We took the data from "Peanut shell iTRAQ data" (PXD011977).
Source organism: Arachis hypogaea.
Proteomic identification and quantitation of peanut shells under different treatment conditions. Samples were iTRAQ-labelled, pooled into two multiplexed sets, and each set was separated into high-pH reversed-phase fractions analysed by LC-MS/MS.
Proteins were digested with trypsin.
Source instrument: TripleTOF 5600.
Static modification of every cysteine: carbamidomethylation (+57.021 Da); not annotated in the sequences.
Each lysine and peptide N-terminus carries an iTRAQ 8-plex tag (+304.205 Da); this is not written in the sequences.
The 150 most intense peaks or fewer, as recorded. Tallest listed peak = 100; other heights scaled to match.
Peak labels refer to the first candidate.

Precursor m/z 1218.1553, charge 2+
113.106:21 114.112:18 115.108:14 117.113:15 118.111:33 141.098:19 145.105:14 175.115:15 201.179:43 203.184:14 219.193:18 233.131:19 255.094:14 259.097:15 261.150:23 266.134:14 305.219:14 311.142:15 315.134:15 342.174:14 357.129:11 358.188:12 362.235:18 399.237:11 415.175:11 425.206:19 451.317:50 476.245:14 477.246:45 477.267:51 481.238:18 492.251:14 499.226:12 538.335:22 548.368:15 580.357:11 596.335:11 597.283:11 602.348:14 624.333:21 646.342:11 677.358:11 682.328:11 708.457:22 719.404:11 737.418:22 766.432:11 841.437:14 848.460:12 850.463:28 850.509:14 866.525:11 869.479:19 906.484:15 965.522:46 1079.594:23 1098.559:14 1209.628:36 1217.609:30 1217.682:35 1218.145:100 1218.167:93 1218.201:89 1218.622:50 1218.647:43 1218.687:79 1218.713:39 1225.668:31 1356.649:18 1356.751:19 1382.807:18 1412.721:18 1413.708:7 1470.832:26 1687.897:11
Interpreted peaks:
  113.106 reporter ion
  114.112 reporter ion
  115.108 reporter ion
  117.113 reporter ion
  118.111 reporter ion
  362.235 b1
  451.317 y1
  477.267 b2
  596.335 a3
  624.333 b3
  708.457 y4
  719.404 b4-H2O
  737.418 b4
  850.509 b5
  866.525 y6
  965.522 b6
  1225.668 b8
  1470.832 y12
Possible peptides: {"GN(+0.98)FLIDFLMGGVSAAVSK": "99%"}
Formula: C97[13C]14H179N25[15N]2O31S
Theoretical neutral mass: 2434.3391 Da
Bonds covered: 10 of 17
Observed mass: 2434.296 Da
Residues whose order the peaks leave open: F7-L8, M9-V12, S13-A14, A15-S17